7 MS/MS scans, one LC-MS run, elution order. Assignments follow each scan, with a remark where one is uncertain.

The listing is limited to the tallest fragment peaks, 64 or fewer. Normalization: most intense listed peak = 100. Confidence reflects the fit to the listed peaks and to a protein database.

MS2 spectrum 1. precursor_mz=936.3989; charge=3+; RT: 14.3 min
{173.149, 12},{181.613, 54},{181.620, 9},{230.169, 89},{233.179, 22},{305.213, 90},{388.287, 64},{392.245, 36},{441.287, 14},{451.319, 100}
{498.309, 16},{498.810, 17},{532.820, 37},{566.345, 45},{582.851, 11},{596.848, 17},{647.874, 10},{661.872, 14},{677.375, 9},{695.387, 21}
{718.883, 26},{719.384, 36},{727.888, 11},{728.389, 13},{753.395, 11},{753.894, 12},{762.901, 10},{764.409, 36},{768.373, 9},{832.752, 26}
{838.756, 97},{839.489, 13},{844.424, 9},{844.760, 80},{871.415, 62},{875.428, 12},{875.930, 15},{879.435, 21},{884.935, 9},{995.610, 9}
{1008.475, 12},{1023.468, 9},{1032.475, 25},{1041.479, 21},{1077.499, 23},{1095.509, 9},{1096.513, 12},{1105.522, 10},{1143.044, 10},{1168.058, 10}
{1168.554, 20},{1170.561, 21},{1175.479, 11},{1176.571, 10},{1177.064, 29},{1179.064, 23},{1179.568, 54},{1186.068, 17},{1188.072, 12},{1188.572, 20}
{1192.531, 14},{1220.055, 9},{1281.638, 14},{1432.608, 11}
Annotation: 451.319 = y1 +K[TMTpro]; 566.345 = y2 +D; 695.387 = y3 +E; 392.245 = b1 +[TMTpro]-S; 441.287 = b3(2+) +GK[TMTpro]; 995.610 = b4 +N; 498.309 = b4(2+); 677.375 = y3-H2O; 764.409 = y4-H3PO4; 879.435 = y5-H3PO4; 1008.475 = y6-H3PO4; 1175.479 = y7-H3PO4; 532.820 = b5-H3PO4(2+); 596.848 = b6-H3PO4(2+); 718.883 = b8-H3PO4(2+); 305.213 = cleaved tag; 498.810 = b4(2+) 13C; 719.384 = b8-H3PO4(2+) 13C
Match: [TMTpro]-SGK[TMTpro]NS[Phospho]QEDS[Phospho]EDS[Phospho]EDK[TMTpro] (confidence 99%)
PTMs: a TMTpro tag on the N-terminus, a TMTpro tag on K3, phosphorylation on S5, phosphorylation on S9, phosphorylation on S12 and a TMTpro tag on K15
Molecular formula: C86[13C]21H177N22[15N]6O52P3
Source protein: Nuclear ubiquitous casein and cyclin-dependent kinase substrate 1 (NUCKS1, Q9H1E3)
Taxon: Homo sapiens
Precursor neutral mass: 2806.175 Da

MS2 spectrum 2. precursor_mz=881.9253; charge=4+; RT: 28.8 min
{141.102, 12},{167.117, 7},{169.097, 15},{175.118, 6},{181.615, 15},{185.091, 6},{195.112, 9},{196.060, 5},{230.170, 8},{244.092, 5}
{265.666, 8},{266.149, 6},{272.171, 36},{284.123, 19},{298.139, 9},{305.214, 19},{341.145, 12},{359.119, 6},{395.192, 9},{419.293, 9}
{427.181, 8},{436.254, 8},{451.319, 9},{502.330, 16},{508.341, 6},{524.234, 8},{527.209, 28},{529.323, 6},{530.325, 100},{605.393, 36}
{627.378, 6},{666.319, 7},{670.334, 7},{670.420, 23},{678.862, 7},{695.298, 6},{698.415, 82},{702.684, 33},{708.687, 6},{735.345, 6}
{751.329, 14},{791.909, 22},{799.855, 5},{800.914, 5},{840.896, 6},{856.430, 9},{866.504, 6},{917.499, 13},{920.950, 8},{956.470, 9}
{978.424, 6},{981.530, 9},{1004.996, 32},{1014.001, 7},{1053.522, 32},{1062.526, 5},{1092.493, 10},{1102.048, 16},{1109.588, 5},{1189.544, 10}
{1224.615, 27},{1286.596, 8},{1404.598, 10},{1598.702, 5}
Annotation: 451.319 = y1 +K[TMTpro]; 508.341 = y2 +G; 605.393 = y3 +P; 840.896 = y13(2+); 735.345 = y18(3+); 530.325 = b2 +[TMTpro]-PQ; 627.378 = b3 +P; 698.415 = b4 +A; 866.504 = b6 +PA; 981.530 = b7 +D; 1109.588 = b9 +GA; 1224.615 = b10 +D; 917.499 = y7-H3PO4; 678.862 = y11-H3PO4(2+); 791.909 = y13-H3PO4(2+); 856.430 = y14-H3PO4(2+); 920.950 = y15-H3PO4(2+); 956.470 = y16-H3PO4(2+); 1004.996 = y17-H3PO4(2+); 1053.522 = y18-H3PO4(2+); 1102.048 = y19-H3PO4(2+); 502.330 = a2; 670.420 = a4; 141.102 = int PA-CO; 167.117 = int PP-CO; 169.097 = int PA; 195.112 = int PP; 244.092 = int ADG; 266.149 = int PAP; 284.123 = int PAD; 298.139 = int PAE; 341.145 = int PADG; 359.119 = int DGAD; 395.192 = int PPAE; 427.181 = int PAEE; 524.234 = int PPAEE; 527.209 = int PADGAD; 666.319 = int PEARPD; 305.214 = cleaved tag
Match: [TMTpro]-PQPAPADGADPPPAEEPEARPDGEGS[Phospho]PGK[TMTpro] (confidence 99%)
PTMs: a TMTpro tag on the N-terminus, phosphorylation on S26 and a TMTpro tag on K29
Molecular formula: C136[13C]14H233N36[15N]4O55P
Source protein: Breakpoint cluster region protein (BCR, P11274)
Taxon: Homo sapiens
Precursor neutral mass: 3523.672 Da

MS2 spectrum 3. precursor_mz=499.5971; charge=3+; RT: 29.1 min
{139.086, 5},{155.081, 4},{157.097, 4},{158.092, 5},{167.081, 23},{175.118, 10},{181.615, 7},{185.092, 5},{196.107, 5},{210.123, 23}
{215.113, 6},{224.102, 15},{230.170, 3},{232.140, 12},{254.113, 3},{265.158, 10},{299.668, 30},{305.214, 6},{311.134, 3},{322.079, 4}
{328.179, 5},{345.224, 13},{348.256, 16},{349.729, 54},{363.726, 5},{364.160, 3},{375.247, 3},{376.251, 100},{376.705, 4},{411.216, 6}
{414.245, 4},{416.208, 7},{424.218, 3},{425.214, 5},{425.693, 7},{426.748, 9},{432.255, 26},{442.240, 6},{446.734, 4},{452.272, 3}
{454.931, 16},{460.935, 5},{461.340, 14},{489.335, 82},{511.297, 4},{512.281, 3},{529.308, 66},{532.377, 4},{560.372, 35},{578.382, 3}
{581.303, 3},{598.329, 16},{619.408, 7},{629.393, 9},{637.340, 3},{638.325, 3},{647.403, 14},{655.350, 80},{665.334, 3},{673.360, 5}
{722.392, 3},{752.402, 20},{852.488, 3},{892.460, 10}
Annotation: 175.118 = y1 +R; 232.140 = y2 +G; 345.224 = y3 +L; 432.255 = y4 +S; 529.308 = y5 +P; 265.158 = y5(2+); 425.693 = y8(2+) +PGS[Phospho]; 376.251 = b1 +[TMTpro]-A; 489.335 = b2 +I; 560.372 = b3 +A; 647.403 = b4 +S; 158.092 = y1-NH3; 215.113 = y2-NH3; 414.245 = y4-H2O; 511.297 = y5-H2O; 512.281 = y5-NH3; 598.329 = y6-H3PO4; 299.668 = y6-H3PO4(2+); 655.350 = y7-H3PO4; 328.179 = y7-H3PO4(2+); 752.402 = y8-H3PO4; 376.705 = y8-H3PO4(2+); 629.393 = b4-H2O; 348.256 = a1; 461.340 = a2; 532.377 = a3; 619.408 = a4; 155.081 = int PG; 157.097 = int SP-CO; 167.081 = int SP-H2O; 185.092 = int SP; 322.079 = int PGS[Phospho]; 305.214 = cleaved tag
Match: [TMTpro]-AIASPGS[Phospho]PSLGR (confidence 99%)
PTMs: a TMTpro tag on the N-terminus and phosphorylation on S7
Molecular formula: C55[13C]7H107N16[15N]2O22P
Source protein: Tensin-1 (TNS1, Q9HBL0)
Taxon: Homo sapiens
Precursor neutral mass: 1495.769 Da

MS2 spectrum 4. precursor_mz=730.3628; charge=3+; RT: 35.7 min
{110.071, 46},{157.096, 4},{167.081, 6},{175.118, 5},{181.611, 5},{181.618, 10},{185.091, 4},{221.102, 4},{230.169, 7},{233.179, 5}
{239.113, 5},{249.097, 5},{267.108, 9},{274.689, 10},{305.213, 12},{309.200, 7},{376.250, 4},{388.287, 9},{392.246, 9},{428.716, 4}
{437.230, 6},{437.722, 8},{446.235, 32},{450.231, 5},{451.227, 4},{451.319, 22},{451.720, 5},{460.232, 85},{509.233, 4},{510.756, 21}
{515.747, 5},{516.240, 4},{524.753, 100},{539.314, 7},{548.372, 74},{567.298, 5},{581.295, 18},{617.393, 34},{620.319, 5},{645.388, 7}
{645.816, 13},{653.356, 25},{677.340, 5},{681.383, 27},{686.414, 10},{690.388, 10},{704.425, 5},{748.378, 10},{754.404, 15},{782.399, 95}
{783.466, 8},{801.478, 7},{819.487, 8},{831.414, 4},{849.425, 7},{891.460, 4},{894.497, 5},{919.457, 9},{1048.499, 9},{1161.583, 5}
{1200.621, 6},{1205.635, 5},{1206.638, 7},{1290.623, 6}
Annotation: 451.319 = y1 +K[TMTpro]; 548.372 = y2 +P; 274.689 = y2(2+); 450.231 = y5(2+) +PSS[Phospho]; 392.246 = b1 +[TMTpro]-S; 539.314 = b2 +F; 653.356 = b3 +N; 782.399 = b4 +E; 919.457 = b5 +H; 460.232 = b5(2+); 1048.499 = b6 +E; 524.753 = b6(2+); 1161.583 = b7 +L; 581.295 = b7(2+); 1290.623 = b8 +E; 645.816 = b8(2+); 617.393 = y3-H3PO4; 309.200 = y3-H3PO4(2+); 704.425 = y4-H3PO4; 801.478 = y5-H3PO4; 451.227 = b5-H2O(2+); 451.720 = b5-NH3(2+); 515.747 = b6-H2O(2+); 516.240 = b6-NH3(2+); 754.404 = a4; 891.460 = a5; 157.096 = int PS-CO; 167.081 = int PS-H2O; 185.091 = int PS; 239.113 = int EH-CO; 249.097 = int EH-H2O; 267.108 = int EH; 509.233 = int EHEL; 110.071 = immonium H; 305.213 = cleaved tag
Match: [TMTpro]-SFNEHELEPSS[Phospho]PK[TMTpro] (confidence 98%)
PTMs: a TMTpro tag on the N-terminus, phosphorylation on S11 and a TMTpro tag on K13
Molecular formula: C81[13C]14H148N19[15N]4O33P
Source protein: PHD finger protein 6 (PHF6, Q8IWS0)
Taxon: Homo sapiens
Precursor neutral mass: 2188.067 Da

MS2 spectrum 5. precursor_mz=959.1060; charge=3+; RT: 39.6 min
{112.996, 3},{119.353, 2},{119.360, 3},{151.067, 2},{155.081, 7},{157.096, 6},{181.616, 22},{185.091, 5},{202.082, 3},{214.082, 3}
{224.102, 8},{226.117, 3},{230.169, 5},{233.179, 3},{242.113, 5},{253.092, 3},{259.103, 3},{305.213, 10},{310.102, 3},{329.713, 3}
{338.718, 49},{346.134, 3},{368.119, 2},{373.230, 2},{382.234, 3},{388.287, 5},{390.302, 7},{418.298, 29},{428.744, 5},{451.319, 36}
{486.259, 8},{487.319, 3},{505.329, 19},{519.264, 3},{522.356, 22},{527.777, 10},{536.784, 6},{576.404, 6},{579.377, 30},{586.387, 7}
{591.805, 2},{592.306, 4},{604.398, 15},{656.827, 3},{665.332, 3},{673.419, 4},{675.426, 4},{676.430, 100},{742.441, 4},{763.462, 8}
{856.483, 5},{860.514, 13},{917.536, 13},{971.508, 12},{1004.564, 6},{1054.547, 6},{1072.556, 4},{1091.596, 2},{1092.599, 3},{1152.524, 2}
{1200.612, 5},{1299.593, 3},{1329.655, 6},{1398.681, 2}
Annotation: 451.319 = y1 +K[TMTpro]; 522.356 = y2 +A; 579.377 = y3 +G; 676.430 = y4 +P; 338.718 = y4(2+); 763.462 = y5 +S; 382.234 = y5(2+); 860.514 = y6 +P; 917.536 = y7 +G; 1004.564 = y8 +S; 1091.596 = y9 +S; 418.298 = b1 +[TMTpro]-L; 505.329 = b2 +S; 604.398 = b3 +V; 373.230 = y5-H2O(2+); 487.319 = b2-H2O; 586.387 = b3-H2O; 673.419 = b4-H3PO4; 390.302 = a1; 576.404 = a3; 155.081 = int GP; 157.096 = int PS-CO; 185.091 = int PS; 202.082 = int NS; 224.102 = int SGP-H2O; 226.117 = int PGA; 242.113 = int SGP; 259.103 = int SGN; 346.134 = int SGNS; 305.213 = cleaved tag; 1092.599 = y9 13C
Match: [TMTpro]-LSVS[Phospho]S[Phospho]NDTQESGNSSGPSPGAK[TMTpro] with an M+1 precursor (confidence 30%); alternatively [TMTpro]-LSVS[Phospho]SNDT[Phospho]QESGNSSGPSPGAK[TMTpro] with an M+1 precursor (confidence 20%); alternatively [TMTpro]-LSVS[Phospho]SNDTQES[Phospho]GNSSGPSPGAK[TMTpro] with an M+1 precursor (confidence 20%); alternatively [TMTpro]-LSVSS[Phospho]NDT[Phospho]QESGNSSGPSPGAK[TMTpro] with an M+1 precursor (confidence 10%)
The doubt is over which residue is modified.
Precursor neutral mass: 2874.296 Da (M+1 peak)

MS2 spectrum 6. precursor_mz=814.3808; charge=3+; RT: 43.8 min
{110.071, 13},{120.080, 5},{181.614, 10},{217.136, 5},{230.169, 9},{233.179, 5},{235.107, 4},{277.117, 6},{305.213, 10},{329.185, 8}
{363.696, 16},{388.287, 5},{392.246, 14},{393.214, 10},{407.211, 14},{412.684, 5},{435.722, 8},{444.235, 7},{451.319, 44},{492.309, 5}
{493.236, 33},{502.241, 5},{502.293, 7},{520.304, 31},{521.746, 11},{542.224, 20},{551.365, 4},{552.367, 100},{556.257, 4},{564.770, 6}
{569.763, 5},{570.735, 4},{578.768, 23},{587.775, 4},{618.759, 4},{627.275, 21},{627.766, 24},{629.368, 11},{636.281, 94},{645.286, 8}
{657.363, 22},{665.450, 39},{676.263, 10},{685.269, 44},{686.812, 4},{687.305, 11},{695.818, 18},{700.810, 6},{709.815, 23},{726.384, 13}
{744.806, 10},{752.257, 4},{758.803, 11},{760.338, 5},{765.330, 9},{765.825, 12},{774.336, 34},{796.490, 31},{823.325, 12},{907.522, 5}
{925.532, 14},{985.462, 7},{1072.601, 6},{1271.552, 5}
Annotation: 451.319 = y1 +K[TMTpro]; 552.367 = y2 +T; 665.450 = y3 +I; 796.490 = y4 +M; 925.532 = y5 +E; 1072.601 = y6 +F; 392.246 = b1 +[TMTpro]-S; 520.304 = b2 +Q; 657.363 = b3 +H; 329.185 = b3(2+); 542.224 = b7(2+); 570.735 = b8(2+) +G; 685.269 = b10(2+) +ND; 758.803 = b11(2+) +F; 823.325 = b12(2+) +E; 907.522 = y5-H2O; 502.293 = b2-H2O; 726.384 = b4-H2O; 363.696 = b4-H2O(2+); 407.211 = b5-H3PO4(2+); 435.722 = b6-H3PO4(2+); 985.462 = b7-H3PO4; 493.236 = b7-H3PO4(2+); 521.746 = b8-H3PO4(2+); 578.768 = b9-H3PO4(2+); 1271.552 = b10-H3PO4; 636.281 = b10-H3PO4(2+); 676.263 = b10-H2O(2+); 709.815 = b11-H3PO4(2+); 774.336 = b12-H3PO4(2+); 492.309 = a2; 629.368 = a3; 277.117 = int FE; 110.071 = immonium H; 120.080 = immonium F; 305.213 = cleaved tag
Match: [TMTpro]-SQHSS[Phospho]GN[Deamidated]GNDFEMITK[TMTpro] (confidence 90%)
PTMs: a TMTpro tag on the N-terminus, phosphorylation on S5, deamidation on N7 and a TMTpro tag on K16
Molecular formula: C87[13C]14H160N23[15N]4O38PS
Source protein: Translocation protein SEC62 (SEC62, Q99442)
Taxon: Homo sapiens
Precursor neutral mass: 2440.121 Da

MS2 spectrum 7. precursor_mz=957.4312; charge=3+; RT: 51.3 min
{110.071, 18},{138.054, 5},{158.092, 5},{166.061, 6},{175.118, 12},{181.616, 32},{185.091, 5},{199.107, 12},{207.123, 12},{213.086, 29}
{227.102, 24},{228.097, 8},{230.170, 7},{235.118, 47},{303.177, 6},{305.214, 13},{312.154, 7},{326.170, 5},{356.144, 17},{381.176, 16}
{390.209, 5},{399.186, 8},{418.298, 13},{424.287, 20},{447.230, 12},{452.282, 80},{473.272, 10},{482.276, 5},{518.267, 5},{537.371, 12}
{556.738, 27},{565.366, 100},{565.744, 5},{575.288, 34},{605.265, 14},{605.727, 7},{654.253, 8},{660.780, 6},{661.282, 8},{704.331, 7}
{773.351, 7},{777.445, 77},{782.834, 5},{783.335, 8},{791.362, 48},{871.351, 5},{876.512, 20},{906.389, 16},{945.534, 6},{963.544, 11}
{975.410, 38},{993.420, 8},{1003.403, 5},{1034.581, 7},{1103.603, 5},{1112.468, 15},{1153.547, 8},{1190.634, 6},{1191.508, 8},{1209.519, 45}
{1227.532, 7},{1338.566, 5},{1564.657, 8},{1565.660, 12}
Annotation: 175.118 = y1 +R; 303.177 = y3 +GA; 390.209 = y4 +S; 447.230 = y5 +G; 518.267 = y6 +A; 575.288 = y7 +G; 704.331 = y8 +E; 791.362 = y9 +S; 906.389 = y10 +D; 605.727 = y12(2+) +HS[Phospho]; 654.253 = y13(2+) +P; 452.282 = b1 +[TMTpro]-F; 565.366 = b2 +L; 777.445 = b4 +PD; 876.512 = b5 +V; 963.544 = b6 +S; 1034.581 = b7 +A; 158.092 = y1-NH3; 773.351 = y9-H2O; 975.410 = y11-H3PO4; 1112.468 = y12-H3PO4; 556.738 = y12-H3PO4(2+); 1209.519 = y13-H3PO4; 605.265 = y13-H3PO4(2+); 1338.566 = y14-H3PO4; 1564.657 = y16-H3PO4; 782.834 = y16-H3PO4(2+); 945.534 = b6-H2O; 1103.603 = b8-H2O; 1190.634 = b9-H2O; 424.287 = a1; 537.371 = a2; 185.091 = int SP; 199.107 = int PE-CO; 207.123 = int PH-CO; 213.086 = int PD; 227.102 = int PE; 235.118 = int PH; 312.154 = int PDV; 326.170 = int LPD; 356.144 = int PEE; 399.186 = int PDVS; 110.071 = immonium H; 305.214 = cleaved tag; 783.335 = y16-H3PO4(2+) 13C; 1565.660 = y16-H3PO4 13C
Match: [TMTpro]-FLPDVSASSPEEPHS[Phospho]DSEGAGSGAR (confidence 99%)
PTMs: a TMTpro tag on the N-terminus and phosphorylation on S15
Molecular formula: C111[13C]7H182N31[15N]2O48P
Source protein: Reticulophagy regulator 2 (RETREG2, Q8NC44)
Taxon: Homo sapiens
Precursor neutral mass: 2869.272 Da

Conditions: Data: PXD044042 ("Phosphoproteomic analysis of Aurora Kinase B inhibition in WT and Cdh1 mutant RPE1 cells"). The sample is from Homo sapiens. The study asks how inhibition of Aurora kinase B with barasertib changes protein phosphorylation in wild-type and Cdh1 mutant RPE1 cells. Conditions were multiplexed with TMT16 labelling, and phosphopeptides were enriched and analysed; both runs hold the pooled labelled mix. Sample conditions: strain: RPE1; material: cells; tmt mix: wild type and Cdh1 mutant, barasertib and untreated. Digest: trypsin. Instrument: Orbitrap Eclipse; fragmentation: HCD.